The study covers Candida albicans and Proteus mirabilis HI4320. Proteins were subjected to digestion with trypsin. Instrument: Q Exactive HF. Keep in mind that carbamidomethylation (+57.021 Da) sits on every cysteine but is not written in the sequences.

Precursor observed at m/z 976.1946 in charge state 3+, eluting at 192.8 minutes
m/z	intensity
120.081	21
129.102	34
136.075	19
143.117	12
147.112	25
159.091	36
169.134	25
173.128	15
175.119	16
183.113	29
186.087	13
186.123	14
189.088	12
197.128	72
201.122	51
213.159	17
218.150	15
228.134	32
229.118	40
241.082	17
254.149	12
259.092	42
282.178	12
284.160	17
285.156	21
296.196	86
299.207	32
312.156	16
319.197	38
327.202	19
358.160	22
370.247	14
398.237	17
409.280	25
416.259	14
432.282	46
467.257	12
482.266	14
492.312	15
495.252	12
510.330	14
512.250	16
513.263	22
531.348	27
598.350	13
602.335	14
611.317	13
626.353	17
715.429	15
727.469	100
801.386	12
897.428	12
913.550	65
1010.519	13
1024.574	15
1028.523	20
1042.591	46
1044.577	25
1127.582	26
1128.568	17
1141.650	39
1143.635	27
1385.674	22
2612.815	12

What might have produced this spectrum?
LGGVADLSDSLVEEVTSLVEWPVVLTAK
Reliability: 0.99

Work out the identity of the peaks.
129.102 = y1-H2O; 143.117 = a2; 147.112 = y1; 159.091 = imm W; 169.134 = internal PV-CO; 189.088 = internal TS; 197.128 = internal PV; 201.122 = y2-NH3; 213.159 = internal LV; 218.150 = y2; 228.134 = b3; 229.118 = internal DL; 241.082 = internal EE-H2O; 259.092 = internal EE; 285.156 = internal GGVA; 296.196 = internal PVV; 299.207 = a4; 319.197 = y3; 327.202 = b4; 358.160 = internal VEE; 398.237 = b5; 409.280 = internal PVVL; 432.282 = y4; 495.252 = b6-H2O; 510.330 = internal PVVLT; 512.250 = internal VEWP; 513.263 = b6; 531.348 = y5; 598.350 = a7; 626.353 = b7; 727.469 = y7; 897.428 = b10-H2O; 913.550 = y8; 1010.519 = b11-H2O; 1024.574 = y9-H2O; 1028.523 = b11; 1042.591 = y9; 1127.582 = b12; 1141.650 = y10; 1385.674 = b14

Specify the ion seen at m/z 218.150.
m/z 218.150 is assigned as y2, that is, the last 2 residues (AK), charge 1+.